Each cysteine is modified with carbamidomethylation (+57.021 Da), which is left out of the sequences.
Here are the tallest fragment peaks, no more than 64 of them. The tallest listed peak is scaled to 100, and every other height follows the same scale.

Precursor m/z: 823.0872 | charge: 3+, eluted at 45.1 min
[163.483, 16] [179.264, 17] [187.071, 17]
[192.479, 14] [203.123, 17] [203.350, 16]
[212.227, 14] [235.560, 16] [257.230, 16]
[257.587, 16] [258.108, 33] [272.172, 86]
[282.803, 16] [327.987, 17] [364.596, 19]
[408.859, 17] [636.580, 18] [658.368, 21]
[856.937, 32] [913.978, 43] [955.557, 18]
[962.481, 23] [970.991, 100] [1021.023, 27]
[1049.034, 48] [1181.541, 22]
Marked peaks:
970.99 y17++
272.17 y2
1049.03 y19++
258.11 b3
856.94 y15++
962.48 y17-NH3++
658.37 y5
187.07 b2
Best candidate: ADALGVDIITTSLGYFGDRTEPR (90%)
PTMs: none
Theoretical neutral mass: 2466.2391 Da
Error: +0.3 ppm
Source protein: Peptidase S8 and S53, subtilisin, kexin, sedolisin (Fjoh_2389, A5FHB0)
Residues: 268-290
Organism: Flavobacterium johnsoniae
Residues whose order the peaks leave open: A1-D2, G5-V6, D7-I8, I9-D18, R19-E21, P22-R23

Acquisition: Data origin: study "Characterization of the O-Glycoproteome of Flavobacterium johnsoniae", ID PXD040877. The biological source of the sample is Flavobacterium johnsoniae UW101. The sample: strain: UW101; extract: SDS-PAGE gel bands, trypsin digest. The proteins had been digested by trypsin. Data were collected on Orbitrap Fusion Lumos.